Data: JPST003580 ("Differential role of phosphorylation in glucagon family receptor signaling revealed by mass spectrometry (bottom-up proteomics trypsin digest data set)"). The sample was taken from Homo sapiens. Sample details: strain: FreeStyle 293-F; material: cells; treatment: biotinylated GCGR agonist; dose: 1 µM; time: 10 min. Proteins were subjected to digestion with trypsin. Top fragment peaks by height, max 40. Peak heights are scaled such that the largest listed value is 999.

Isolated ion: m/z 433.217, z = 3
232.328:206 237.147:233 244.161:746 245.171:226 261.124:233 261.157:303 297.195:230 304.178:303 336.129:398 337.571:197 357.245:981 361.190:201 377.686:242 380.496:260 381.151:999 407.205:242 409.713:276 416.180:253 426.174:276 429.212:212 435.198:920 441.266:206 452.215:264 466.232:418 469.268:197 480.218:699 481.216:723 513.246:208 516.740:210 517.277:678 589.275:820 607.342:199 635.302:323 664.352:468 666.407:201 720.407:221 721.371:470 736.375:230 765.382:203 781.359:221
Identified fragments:
mz,ion
244.161,y2
357.245,y3
517.277,y4
664.352,y5
721.371,y6
361.190,y6^2+
409.713,y7^2+
381.151,b3
480.218,b4
781.359,b7
Proposed peptide: GEH(cam)VPGFC(cam)LPK
Probability correct: 0.35
Close rivals: (cam)-GEHVPGFC(cam)LPK (0.30); GE(cam)HVPGFC(cam)LPK (0.05)
Too few site-determining ions to place the modification firmly.
Neutral mass: 1296.629 Da